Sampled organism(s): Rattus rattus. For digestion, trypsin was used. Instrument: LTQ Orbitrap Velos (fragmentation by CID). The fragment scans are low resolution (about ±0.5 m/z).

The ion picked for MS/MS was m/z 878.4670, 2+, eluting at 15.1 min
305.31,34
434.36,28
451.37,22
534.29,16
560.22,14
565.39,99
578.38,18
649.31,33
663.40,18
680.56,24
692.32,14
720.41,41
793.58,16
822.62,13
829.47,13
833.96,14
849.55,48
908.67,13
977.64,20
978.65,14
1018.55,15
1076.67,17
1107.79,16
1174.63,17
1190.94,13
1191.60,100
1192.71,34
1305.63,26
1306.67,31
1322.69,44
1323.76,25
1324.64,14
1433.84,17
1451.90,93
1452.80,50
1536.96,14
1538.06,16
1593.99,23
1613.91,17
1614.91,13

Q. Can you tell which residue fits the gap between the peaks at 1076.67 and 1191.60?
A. The gap equals 114.93 and corresponds to aspartate (D), which has a residue mass of 115.03.

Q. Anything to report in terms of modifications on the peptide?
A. Yep: an iTRAQ 8-plex tag on the N-terminus and an iTRAQ 8-plex tag on K11.

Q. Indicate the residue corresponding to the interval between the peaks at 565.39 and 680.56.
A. Here the gap is 115.17, a match for aspartate (D) with its residue mass of 115.03.

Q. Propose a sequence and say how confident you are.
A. {"[iTRAQ8plex]-ESGAAEQVDNK[iTRAQ8plex]": 0.99}

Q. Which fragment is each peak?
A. 451.37 = y1 +K[iTRAQ8plex], 565.39 = y2 +N, 680.56 = y3 +D, 1107.79 = y7, 1322.69 = y10 +SGA, 434.36 = b1 +[iTRAQ8plex]-E, 578.38 = b3 +SG, 649.31 = b4 +A, 720.41 = b5 +A, 849.55 = b6 +E, 977.64 = b7 +Q, 1076.67 = b8 +V, 1191.60 = b9 +D, 1305.63 = b10 +N, 663.40 = y3-NH3, 1018.55 = y6-H2O, 560.22 = b3-H2O, 1174.63 = b9-NH3, 978.65 = b7 13C, 1192.71 = b9 13C, 1323.76 = y10 13C

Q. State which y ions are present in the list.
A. y1, y2, y3, y7 and y10.

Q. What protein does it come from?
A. Ankyrin repeat and FYVE domain containing 1 (Ankfy1, A0A8I5Y6Q8, Rattus norvegicus), residues 870 to 880; it is shared, with other genes numbering 1.

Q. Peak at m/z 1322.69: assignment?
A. The peak at m/z 1322.69 is assigned to y10, which represents the last 10 residues (SGAAEQVDNK), charge 1+.